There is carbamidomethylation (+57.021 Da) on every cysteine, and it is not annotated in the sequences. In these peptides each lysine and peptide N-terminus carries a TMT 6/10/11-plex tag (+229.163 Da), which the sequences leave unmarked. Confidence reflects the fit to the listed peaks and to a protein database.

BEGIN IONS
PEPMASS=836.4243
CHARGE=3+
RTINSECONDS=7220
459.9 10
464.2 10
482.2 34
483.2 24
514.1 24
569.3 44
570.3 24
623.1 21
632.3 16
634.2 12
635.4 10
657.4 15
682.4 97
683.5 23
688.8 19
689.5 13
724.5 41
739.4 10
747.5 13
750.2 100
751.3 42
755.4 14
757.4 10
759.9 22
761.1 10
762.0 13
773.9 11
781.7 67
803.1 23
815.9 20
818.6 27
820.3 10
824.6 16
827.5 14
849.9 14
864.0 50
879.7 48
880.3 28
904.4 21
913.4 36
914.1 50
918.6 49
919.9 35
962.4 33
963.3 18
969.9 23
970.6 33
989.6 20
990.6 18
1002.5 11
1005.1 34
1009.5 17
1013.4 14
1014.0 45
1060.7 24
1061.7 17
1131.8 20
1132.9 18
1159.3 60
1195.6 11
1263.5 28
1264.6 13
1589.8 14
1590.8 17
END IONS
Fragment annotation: 459.9 (y8 2+), 464.2 (y4-H2O), 569.3 (y5), 623.1 (y12 2+), 682.4 (y6), 683.5 (y6 13C), 688.8 (b10 2+), 724.5 (b11 2+), 759.9 (b12 2+), 773.9 (y14 2+), 781.7 (y7), 864.0 (b14 2+), 879.7 (y16 2+), 904.4 (b15-H2O 2+), 913.4 (b15 2+), 918.6 (y8), 962.4 (b7), 963.3 (b7 13C), 969.9 (b16 2+), 989.6 (y9), 1013.4 (b17 2+), 1060.7 (y19 2+ or y10), 1131.8 (y11), 1132.9 (y11 13C), 1263.5 (b9), 1264.6 (b9 13C), 1589.8 (b13)
Peptide: SACSDPDWDLAAAHVLSPPLR 0.99
PTMs: only the fixed ones
Elemental formula: C107[13C]4H172N29[15N]O34S
Theoretical neutral mass: 2506.2477 Da
Precursor mass error: +1.3 ppm
Intensity explained: 47%
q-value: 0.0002
Neutral mass: 2506.251 Da

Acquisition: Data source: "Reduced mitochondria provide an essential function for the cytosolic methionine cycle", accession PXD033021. This sample is of Paratrimastix pyriformis origin. Experimental condition: material: cells; tmt channels: differential centrifugation subcellular fractions (LOPIT). Proteins were proteolysed with trypsin. Data were collected with CID fragmentation on Orbitrap Fusion. Fragment tolerance: 0.5 m/z.